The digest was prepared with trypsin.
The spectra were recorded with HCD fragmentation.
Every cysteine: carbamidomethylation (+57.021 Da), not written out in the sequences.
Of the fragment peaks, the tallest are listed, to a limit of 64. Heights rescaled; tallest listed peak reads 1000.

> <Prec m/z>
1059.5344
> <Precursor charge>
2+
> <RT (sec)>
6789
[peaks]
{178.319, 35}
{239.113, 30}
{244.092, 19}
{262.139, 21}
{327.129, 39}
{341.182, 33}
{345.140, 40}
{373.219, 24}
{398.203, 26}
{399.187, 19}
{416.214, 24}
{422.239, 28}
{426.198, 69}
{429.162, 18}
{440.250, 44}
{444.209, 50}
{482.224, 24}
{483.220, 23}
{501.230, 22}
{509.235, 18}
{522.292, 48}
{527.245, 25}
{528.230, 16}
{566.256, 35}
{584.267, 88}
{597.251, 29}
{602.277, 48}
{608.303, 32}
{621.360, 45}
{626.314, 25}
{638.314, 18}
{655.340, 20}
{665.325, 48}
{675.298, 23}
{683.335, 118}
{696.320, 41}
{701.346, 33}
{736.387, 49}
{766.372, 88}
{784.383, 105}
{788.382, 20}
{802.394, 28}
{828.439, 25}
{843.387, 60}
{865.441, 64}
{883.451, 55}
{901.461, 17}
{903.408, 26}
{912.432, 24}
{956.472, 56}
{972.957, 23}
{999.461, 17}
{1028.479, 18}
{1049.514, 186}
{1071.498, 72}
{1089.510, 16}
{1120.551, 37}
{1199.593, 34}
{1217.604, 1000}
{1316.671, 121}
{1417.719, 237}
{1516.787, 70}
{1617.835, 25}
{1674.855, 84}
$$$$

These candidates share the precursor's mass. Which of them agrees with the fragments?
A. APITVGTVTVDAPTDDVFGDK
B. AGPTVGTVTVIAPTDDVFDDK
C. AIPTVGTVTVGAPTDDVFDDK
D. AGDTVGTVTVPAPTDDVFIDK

D fits best.

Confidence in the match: 99%
Labelled peaks: 262.139 (y2); 522.292 (y4); 621.360 (y5); 736.387 (y6); 1049.514 (y9); 1120.551 (y10); 1217.604 (y11); 1316.671 (y12); 1417.719 (y13); 1516.787 (y14); 1617.835 (y15); 1674.855 (y16); 244.092 (b3); 345.140 (b4); 444.209 (b5); 501.230 (b6); 602.277 (b7); 701.346 (b8); 802.394 (b9); 901.461 (b10); 1199.593 (y11-H2O); 327.129 (b4-H2O); 426.198 (b5-H2O); 483.220 (b6-H2O); 584.267 (b7-H2O); 683.335 (b8-H2O); 784.383 (b9-H2O); 883.451 (b10-H2O); 416.214 (a5); 429.162 (internal PTDD); 482.224 (internal PAPTD); 528.230 (internal PTDDV); 597.251 (internal PAPTDD); 675.298 (internal PTDDVF)